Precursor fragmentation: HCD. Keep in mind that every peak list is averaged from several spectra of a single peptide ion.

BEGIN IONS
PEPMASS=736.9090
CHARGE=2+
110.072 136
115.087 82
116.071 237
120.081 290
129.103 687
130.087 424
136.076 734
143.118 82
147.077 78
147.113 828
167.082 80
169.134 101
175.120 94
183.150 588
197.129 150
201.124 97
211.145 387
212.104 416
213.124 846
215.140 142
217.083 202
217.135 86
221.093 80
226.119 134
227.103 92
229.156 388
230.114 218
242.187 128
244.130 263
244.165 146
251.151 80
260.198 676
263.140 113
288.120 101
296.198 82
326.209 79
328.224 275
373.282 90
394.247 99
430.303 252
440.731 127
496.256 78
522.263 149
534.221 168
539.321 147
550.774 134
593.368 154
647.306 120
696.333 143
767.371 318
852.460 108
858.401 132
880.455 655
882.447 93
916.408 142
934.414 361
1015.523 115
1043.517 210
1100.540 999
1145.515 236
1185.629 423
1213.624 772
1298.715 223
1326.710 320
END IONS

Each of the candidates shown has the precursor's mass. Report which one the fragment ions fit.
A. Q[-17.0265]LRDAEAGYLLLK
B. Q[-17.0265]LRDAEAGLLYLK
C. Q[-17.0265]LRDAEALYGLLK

Candidate C: Q[-17.0265]LRDAEALYGLLK. Count of matched b and y ions: 10 for A, 7 for B and 16 for C.

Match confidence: very strong
Peak assignments:
  1100.540 b10
  147.113 y1
  1213.624 b11
  136.076 Y immonium
  129.103 y1-H2O
  260.198 y2
  880.455 b8
  130.087 y1-NH3
  1185.629 a11
  1326.710 b12
  767.371 b7
  430.303 y4
  1298.715 a12
  1043.517 b9
  593.368 y5
  197.129 a2
  522.263 b9++
  696.333 b6
  550.774 b10++
  242.187 y2-H2O
  440.731 b8++
  1015.523 a9
  852.460 a8
  373.282 y3
  221.093 int(YG)
  496.256 b4